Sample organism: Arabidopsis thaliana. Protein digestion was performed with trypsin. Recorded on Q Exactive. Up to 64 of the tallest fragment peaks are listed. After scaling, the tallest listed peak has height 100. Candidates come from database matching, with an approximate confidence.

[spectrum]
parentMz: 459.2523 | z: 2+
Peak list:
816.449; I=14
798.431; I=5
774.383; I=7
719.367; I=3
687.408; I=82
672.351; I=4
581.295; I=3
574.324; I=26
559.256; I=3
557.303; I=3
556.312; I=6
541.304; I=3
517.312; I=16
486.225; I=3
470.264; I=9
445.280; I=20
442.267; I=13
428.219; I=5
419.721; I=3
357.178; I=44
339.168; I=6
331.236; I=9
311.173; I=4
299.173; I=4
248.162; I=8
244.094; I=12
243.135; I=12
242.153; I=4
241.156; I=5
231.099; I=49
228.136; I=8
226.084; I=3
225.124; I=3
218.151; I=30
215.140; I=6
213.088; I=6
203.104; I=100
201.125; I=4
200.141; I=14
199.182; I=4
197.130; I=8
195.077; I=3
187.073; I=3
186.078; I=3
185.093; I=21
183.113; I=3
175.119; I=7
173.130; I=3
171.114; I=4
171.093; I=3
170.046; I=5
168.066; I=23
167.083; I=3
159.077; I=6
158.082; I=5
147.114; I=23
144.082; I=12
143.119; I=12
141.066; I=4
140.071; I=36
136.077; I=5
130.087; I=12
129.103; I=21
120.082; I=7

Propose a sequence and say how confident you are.
TELENIAK
Chance of being right: 99%
Lower-ranked matches: none close

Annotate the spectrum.
y1	147.114
y2	218.151
y3	331.236
y4	445.280
y5	574.324
y6	687.408
y7	816.449
b2	231.099
y1-H2O	129.103
y1-NH3	130.087
y2-H2O	200.141
y2-NH3	201.125
y5-H2O	556.312
b2-H2O	213.088
a2	203.104
int(EL-CO)	215.140
int(EL-H2O)	225.124
int(EN-H2O)	226.084
int(NI)	228.136
int(EL)	243.135
int(EN)	244.094
int(NIA)	299.173
int(LEN-H2O)	339.168
int(LEN)	357.178
int(ENIA)	428.219
int(LENI)	470.264
int(ELEN)	486.225